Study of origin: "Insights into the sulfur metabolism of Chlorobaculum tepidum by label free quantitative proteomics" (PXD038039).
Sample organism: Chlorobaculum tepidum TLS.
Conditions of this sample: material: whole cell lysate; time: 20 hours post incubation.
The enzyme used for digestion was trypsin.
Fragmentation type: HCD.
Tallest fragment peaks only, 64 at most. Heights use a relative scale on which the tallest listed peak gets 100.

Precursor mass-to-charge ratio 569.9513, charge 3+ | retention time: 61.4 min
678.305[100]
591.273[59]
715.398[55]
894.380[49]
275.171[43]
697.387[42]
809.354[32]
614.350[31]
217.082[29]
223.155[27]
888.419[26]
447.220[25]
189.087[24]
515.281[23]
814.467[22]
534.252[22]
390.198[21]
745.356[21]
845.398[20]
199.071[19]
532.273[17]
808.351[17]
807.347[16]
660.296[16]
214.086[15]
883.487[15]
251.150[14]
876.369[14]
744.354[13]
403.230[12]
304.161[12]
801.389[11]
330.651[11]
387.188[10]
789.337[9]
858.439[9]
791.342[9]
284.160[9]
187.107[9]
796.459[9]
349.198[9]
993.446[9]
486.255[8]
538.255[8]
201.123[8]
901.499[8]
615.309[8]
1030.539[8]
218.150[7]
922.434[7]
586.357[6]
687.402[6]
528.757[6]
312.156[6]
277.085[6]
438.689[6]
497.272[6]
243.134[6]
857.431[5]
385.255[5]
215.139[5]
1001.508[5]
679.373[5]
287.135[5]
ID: KTGIDVTVSESGSGN[Deamidated]GAK
Probability correct: 99%
Could also be: n/a
Modified residues: deamidation on N15; Chemical formula: C69H118N20O30; Calculated mass: 1706.8323 Da; Matched intensity: 68%; Backbone bonds with an ion: 12 of 17; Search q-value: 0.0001; Protein match: Phosphate-binding protein (CT0895, Q8KDZ9); Protein positions: 50-67; Protein's organism: Chlorobaculum tepidum; Precursor neutral mass: 1706.832 Da; Stretches of unproven order: K1-D5, A17-K18
Marked peaks: 187.11 -> internal VS, 189.09 -> internal SE-CO, 199.07 -> internal SE-H2O, 201.12 -> y2-NH3, 217.08 -> internal SE, 218.15 -> y2, 275.17 -> y3, 287.14 -> y7-H2O^2+, 330.65 -> y8-H2O^2+, 349.20 -> b7-H2O^2+, 387.19 -> internal TGID, 390.20 -> y4, 438.69 -> y10-H2O^2+, 447.22 -> y5, 497.27 -> b5-H2O, 515.28 -> b5, 534.25 -> y6, 586.36 -> a6, 591.27 -> y7, 614.35 -> b6, 660.30 -> y8-H2O, 678.31 -> y8, 687.40 -> a7, 697.39 -> b7-H2O, 715.40 -> b7, 789.34 -> y9-H2O, 796.46 -> b8-H2O, 807.35 -> y9, 814.47 -> b8, 876.37 -> y10-H2O, 883.49 -> b9-H2O, 894.38 -> y10, 901.50 -> b9, 993.45 -> y11, 1030.54 -> b10